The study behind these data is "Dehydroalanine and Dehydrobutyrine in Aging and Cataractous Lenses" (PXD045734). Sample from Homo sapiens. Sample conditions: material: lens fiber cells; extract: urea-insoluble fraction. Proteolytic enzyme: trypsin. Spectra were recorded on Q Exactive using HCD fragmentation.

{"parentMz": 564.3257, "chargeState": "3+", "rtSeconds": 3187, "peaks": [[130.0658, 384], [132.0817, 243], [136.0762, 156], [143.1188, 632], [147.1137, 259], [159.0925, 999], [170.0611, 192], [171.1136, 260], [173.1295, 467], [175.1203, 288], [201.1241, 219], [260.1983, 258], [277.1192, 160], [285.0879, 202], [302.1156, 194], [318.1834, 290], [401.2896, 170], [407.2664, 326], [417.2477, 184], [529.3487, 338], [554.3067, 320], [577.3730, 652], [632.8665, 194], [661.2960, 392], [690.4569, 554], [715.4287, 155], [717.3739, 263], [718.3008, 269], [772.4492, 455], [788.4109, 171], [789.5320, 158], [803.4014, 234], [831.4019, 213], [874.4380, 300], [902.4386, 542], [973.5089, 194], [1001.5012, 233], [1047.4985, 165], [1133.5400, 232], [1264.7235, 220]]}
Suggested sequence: AVQQPDGLAVLGIFLK, carrying a sodium ion in place of a proton (+21.982 Da) at an undetermined site
Confidence: 90%
Labelled peaks:
a2 143.12
y1 147.11
b2 171.11
y2 260.20
internal GIF 318.18
y3 407.27
y5 577.37
y12^2+ 632.87
b6 661.30
y6 690.46
y7 789.53
a8 803.40
b8 831.40
a9 874.44
b9 902.44
a10 973.51
b10 1001.50
y12 1264.72